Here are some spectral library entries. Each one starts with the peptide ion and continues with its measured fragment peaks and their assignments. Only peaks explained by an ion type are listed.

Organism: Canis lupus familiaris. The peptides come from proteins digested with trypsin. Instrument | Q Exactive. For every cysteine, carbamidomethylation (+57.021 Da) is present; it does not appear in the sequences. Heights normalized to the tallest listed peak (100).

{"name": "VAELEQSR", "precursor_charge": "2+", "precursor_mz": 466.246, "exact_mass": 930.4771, "data": [[143.118,60,"a2"],[171.113,43,"b2"],[175.120,11,"y1"],[300.153,9,"b3"],[519.254,34,"y4"],[632.339,48,"y5"],[743.365,10,"y6-H2O"],[761.376,100,"y6"],[832.421,56,"y7"]]}
ID confidence: 0.99

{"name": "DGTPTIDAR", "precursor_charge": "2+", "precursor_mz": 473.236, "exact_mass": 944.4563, "data": [[159.076,7,"int. GT"],[171.112,15,"int. TP-CO"],[173.056,9,"b2"],[175.118,24,"y1"],[181.097,5,"int. TP-H2O"],[187.144,9,"int. TI-CO"],[199.107,8,"int. TP"],[215.139,5,"int. TI"],[246.108,6,"a3"],[246.156,100,"y2"],[274.103,15,"b3"],[336.687,49,"y6++"],[361.184,13,"y3"],[378.208,7,"y7-H2O++"],[427.219,7,"int. PTID"],[575.314,34,"y5"],[672.368,91,"y6"]]}
ID confidence: 0.99

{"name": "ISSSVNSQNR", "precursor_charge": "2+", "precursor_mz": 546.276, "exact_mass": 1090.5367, "data": [[173.129,41,"a2"],[175.118,8,"y1"],[183.113,11,"b2-H2O"],[201.124,38,"b2"],[289.162,6,"y2"],[357.177,7,"b4-H2O"],[417.221,7,"y3"],[504.254,35,"y4"],[601.267,10,"y5-NH3"],[618.296,85,"y5"],[717.362,32,"y6"],[804.399,42,"y7"],[891.428,100,"y8"],[978.461,79,"y9"]]}
ID confidence: 0.99

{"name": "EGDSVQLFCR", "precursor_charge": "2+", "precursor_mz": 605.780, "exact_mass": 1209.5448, "data": [[120.080,1,"imm. F"],[133.043,3,"imm. C(cam)"],[159.112,7,"int. SV-CO"],[169.061,12,"b2-H2O"],[169.096,1,"int. SV-H2O"],[175.071,5,"int. DS-CO"],[175.119,15,"y1"],[185.055,3,"int. DS-H2O"],[187.108,5,"int. SV"],[203.066,5,"int. DS"],[214.156,1,"int. QL-CO"],[228.134,4,"int. VQ"],[242.149,2,"int. QL"],[260.089,2,"int. GDS"],[284.088,15,"b3-H2O"],[302.099,2,"b3"],[315.167,1,"int. SVQ"],[318.124,6,"y2-NH3"],[335.150,20,"y2"],[371.120,29,"b4-H2O"],[389.133,3,"b4"],[460.204,2,"a5"],[465.196,5,"y3-NH3"],[470.190,6,"b5-H2O"],[482.218,46,"y3"],[488.201,2,"b5"],[595.302,53,"y4"],[598.248,1,"b6-H2O"],[706.336,22,"y5-NH3"],[723.361,100,"y5"],[822.428,19,"y6"],[909.462,14,"y7"],[1024.495,8,"y8"],[1081.513,2,"y9"]]}
ID confidence: 0.99